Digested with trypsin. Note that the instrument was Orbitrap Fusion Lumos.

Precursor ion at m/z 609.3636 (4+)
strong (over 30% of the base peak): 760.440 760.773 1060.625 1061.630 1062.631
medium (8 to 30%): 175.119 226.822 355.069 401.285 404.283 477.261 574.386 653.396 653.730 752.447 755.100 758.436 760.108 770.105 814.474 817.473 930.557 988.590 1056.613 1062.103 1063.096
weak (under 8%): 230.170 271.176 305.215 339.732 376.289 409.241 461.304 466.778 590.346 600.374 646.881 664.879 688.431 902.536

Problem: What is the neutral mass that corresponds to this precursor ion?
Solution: First m/z − 1.00728, then × 4: 2433.425 Da.

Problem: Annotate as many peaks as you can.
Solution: 175.119 -> y1+ | 339.732 -> y3++ | 226.822 -> y3+++ | 646.881 -> y9++ | 653.396 -> y15+++ | 477.261 -> b2+ | 590.346 -> b3+ | 466.778 -> b6++ | 664.879 -> b10++ | 814.474 -> b13++ | 758.436 -> b5-H2O+ | 305.215 -> cleaved tag | 653.730 -> y15+++ M+1

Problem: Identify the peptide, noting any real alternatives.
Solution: (+304.21)-GDLVSRPIGEVLSEAK(+304.21)R 99%
Looks chimeric with: (+304.21)-VGINELLR (2+, m/z 609.38): 401.285 -> y3+ | 461.304 -> b2+ | 574.386 -> b3+ | 688.431 -> b4+ | 817.473 -> b5+ | 930.557 -> b6+